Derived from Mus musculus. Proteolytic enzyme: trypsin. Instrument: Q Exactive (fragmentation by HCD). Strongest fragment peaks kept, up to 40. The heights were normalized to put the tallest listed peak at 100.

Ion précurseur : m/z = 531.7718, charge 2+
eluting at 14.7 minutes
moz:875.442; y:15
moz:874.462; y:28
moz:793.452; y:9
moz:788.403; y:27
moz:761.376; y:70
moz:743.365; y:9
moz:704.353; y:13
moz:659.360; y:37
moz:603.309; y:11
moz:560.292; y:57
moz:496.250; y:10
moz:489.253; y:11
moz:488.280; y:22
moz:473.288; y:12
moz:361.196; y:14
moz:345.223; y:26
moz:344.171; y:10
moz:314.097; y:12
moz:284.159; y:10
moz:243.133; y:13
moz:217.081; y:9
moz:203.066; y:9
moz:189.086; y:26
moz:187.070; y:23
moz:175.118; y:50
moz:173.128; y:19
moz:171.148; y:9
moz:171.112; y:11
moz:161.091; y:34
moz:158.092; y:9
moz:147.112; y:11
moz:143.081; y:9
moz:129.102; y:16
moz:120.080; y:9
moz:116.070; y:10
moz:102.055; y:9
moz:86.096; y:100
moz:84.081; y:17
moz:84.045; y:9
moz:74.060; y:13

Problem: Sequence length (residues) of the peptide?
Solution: The peptide is 10 residues long.

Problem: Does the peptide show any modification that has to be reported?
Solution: None.

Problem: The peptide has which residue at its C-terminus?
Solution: Arginine [R].

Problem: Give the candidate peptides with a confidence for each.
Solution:
  TSLGTDALER 0.99

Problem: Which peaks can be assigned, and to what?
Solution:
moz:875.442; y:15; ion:none
moz:874.462; y:28; ion:y8
moz:793.452; y:9; ion:none
moz:788.403; y:27; ion:none
moz:761.376; y:70; ion:y7
moz:743.365; y:9; ion:y7-H2O
moz:704.353; y:13; ion:y6
moz:659.360; y:37; ion:none
moz:603.309; y:11; ion:y5
moz:560.292; y:57; ion:none
moz:496.250; y:10; ion:none
moz:489.253; y:11; ion:none
moz:488.280; y:22; ion:y4
moz:473.288; y:12; ion:none
moz:361.196; y:14; ion:none
moz:345.223; y:26; ion:none
moz:344.171; y:10; ion:y6-NH3++
moz:314.097; y:12; ion:none
moz:284.159; y:10; ion:b3-H2O
moz:243.133; y:13; ion:internal-LE
moz:217.081; y:9; ion:internal-TD
moz:203.066; y:9; ion:none
moz:189.086; y:26; ion:b2
moz:187.070; y:23; ion:internal-DA
moz:175.118; y:50; ion:y1
moz:173.128; y:19; ion:none
moz:171.148; y:9; ion:none
moz:171.112; y:11; ion:internal-LG
moz:161.091; y:34; ion:a2
moz:158.092; y:9; ion:y1-NH3
moz:147.112; y:11; ion:none
moz:143.081; y:9; ion:none
moz:129.102; y:16; ion:none
moz:120.080; y:9; ion:none
moz:116.070; y:10; ion:none
moz:102.055; y:9; ion:E immonium
moz:86.096; y:100; ion:L/I immonium
moz:84.081; y:17; ion:none
moz:84.045; y:9; ion:E-H2O immonium
moz:74.060; y:13; ion:a1

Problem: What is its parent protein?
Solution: Protein mono-ADP-ribosyltransferase PARP12 (Parp12, Q8BZ20), residues 33 to 42.